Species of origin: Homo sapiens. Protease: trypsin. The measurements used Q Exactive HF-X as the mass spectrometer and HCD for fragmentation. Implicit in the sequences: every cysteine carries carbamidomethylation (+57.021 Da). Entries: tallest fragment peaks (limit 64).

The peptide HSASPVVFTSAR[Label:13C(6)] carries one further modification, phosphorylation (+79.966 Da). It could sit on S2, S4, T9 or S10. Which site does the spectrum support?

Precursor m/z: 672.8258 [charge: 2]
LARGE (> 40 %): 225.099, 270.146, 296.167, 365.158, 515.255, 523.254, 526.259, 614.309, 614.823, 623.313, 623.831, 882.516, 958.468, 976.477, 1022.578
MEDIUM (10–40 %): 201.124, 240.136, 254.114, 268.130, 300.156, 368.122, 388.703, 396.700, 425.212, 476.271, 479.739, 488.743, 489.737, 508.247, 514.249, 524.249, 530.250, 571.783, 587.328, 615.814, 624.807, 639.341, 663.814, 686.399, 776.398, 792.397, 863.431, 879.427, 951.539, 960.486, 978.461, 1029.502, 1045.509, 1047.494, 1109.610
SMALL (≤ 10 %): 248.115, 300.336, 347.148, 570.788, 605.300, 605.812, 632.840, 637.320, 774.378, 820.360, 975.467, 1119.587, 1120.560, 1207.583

Evidence: b2 at 225.099 and y10 at 1120.560. Fits S4. Does not fit S2. S4 fits y5 at 587.328, y6 at 686.399 and y8 at 882.516; the alternative, T9, fails to. Checked against y5 at 587.328, y6 at 686.399 and y8 at 882.516: S4 fits, no fit for S10. It sits on S4: HSAS[Phospho]PVVFTSAR[Label:13C(6)].

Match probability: 99%
Peaks accounted for: 225.099 (b2) | 365.158 (b4-H3PO4) | 476.271 (y9-H3PO4^2+) | 587.328 (y5) | 623.831 (parent-H3PO4^2+) | 663.814 (parent-H2O^2+) | 686.399 (y6) | 882.516 (y8) | 951.539 (y9-H3PO4) | 1022.578 (y10-H3PO4) | 1109.610 (y11-H3PO4) | 1120.560 (y10) | 1207.583 (y11)